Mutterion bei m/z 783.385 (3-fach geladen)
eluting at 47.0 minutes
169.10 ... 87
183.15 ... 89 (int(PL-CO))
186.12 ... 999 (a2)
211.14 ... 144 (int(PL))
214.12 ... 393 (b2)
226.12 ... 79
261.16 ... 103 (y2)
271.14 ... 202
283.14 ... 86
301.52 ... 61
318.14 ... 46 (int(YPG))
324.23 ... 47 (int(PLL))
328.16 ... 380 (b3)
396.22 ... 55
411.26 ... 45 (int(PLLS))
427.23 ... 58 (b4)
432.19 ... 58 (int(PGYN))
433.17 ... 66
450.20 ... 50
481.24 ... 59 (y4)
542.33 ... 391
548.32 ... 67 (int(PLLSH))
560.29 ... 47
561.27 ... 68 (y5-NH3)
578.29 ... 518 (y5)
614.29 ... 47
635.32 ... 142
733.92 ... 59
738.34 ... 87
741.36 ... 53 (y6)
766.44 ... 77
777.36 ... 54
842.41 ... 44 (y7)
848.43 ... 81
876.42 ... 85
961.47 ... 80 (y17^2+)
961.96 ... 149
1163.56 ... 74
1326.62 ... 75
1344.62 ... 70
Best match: [Carbamidomethyl]-GVNVPLLSHAEC[Carbamidomethyl]TATYPGYNK
Estimated confidence: 0.40
Precursor neutral mass: 2347.133 Da

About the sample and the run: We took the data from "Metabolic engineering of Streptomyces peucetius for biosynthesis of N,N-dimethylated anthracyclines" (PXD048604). The sample derives from Streptomyces peucetius subsp. caesius. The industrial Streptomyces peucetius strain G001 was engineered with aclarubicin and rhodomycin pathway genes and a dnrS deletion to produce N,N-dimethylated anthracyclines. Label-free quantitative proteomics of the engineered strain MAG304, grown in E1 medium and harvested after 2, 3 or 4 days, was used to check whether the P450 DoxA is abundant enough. Protease: trypsin. For these measurements the instrument was Q Exactive HF and fragmentation was done by HCD.